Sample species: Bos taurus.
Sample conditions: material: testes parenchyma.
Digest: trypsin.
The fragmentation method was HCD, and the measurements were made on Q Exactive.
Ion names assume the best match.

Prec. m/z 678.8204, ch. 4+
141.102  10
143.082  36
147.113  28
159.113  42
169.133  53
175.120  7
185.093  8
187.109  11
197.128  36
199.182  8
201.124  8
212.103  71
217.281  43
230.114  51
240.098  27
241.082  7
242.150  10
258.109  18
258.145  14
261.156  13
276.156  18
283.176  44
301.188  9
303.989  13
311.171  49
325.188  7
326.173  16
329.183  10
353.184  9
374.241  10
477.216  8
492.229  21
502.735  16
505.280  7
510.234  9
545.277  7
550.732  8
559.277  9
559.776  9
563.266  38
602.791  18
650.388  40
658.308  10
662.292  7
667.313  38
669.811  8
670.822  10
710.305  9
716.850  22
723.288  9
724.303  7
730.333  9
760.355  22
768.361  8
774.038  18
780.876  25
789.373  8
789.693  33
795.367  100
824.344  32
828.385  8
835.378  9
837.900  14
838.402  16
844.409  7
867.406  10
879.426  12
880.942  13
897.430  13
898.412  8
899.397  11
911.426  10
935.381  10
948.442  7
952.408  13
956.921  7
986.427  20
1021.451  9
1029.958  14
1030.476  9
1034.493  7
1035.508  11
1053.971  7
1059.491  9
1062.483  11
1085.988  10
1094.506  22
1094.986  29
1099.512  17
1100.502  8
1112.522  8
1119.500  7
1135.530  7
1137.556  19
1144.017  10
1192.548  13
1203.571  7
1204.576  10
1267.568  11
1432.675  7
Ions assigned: 143.082 [b2], 147.113 [y1], 212.103 [b3-H2O], 230.114 [b3], 258.145 [y2-H2O], 276.156 [y2], 301.188 [a4], 311.171 [b4-H2O], 326.173 [internal PVE], 329.183 [b4], 492.229 [y4], 563.266 [y5], 658.308 [b12-NH3++], 710.305 [y6], 795.367 [y20+++], 824.344 [y7], 828.385 [y21+++], 880.942 [b16++], 935.381 [y8-NH3], 952.408 [y8], 1021.451 [y17-NH3++], 1029.958 [y17++], 1085.988 [y18-NH3++], 1144.017 [y19++], 1192.548 [y20++], 1267.568 [y11]
Best hit: AASVPVEFQEHHLSEVQNM(ox)ASEEK, firm
Formula: C115H178N32O42S; Theoretical neutral mass: 2711.2497 Da; Matched intensity: 37%; Bond coverage: 13 of 23; Protein: Isocitrate dehydrogenase [NAD] subunit beta, mitochondrial (IDH3B, O77784); Order not shown by the fragments: V6-E7, F8-L13, S14-V16, S21-E22